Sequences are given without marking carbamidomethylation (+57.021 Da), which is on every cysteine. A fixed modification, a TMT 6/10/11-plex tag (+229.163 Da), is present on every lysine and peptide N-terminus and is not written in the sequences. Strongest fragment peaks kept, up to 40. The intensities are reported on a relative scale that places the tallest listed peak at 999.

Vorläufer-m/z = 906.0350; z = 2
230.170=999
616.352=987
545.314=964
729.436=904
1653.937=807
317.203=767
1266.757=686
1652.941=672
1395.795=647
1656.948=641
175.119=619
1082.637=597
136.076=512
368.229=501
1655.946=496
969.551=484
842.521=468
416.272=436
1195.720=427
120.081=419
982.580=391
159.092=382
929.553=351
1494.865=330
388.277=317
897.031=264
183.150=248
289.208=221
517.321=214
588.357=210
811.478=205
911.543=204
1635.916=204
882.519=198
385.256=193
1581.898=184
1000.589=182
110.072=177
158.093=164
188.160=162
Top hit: SVEALLSALQNAPLR (0.99)
Modifications: only the fixed ones; Elemental formula: C77[13C]4H140N21[15N]O24; Calculated mass: 1810.0515 Da; Error: +2.2 ppm; Cleavages seen: 10 of 14; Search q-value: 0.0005; From protein: Actin-related protein 2/3 complex subunit 5 (Arpc5, Q9VQD8); Residues whose order the peaks leave open: L9-A12, P13-L14
Labelled peaks: 175.119 y1+ | 385.256 y3+ | 811.478 y7+ | 882.519 y8+ | 969.551 y9+ | 1082.637 y10+ | 1195.720 y11+ | 1266.757 y12+ | 1395.795 y13+ | 1494.865 y14+ | 317.203 b1+ | 416.272 b2+ | 545.314 b3+ | 616.352 b4+ | 729.436 b5+ | 842.521 b6+ | 929.553 b7+ | 1000.589 b8+ | 158.093 y1-NH3+ | 368.229 y3-NH3+ | 911.543 b7-H2O+ | 982.580 b8-H2O+ | 289.208 a1+ | 388.277 a2+ | 517.321 a3+ | 588.357 a4+ | 897.031 p-H2O++ | 230.170 whole tag

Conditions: The sample derives from Drosophila melanogaster. Proteolysis was carried out with trypsin. How were the ions fragmented? By HCD.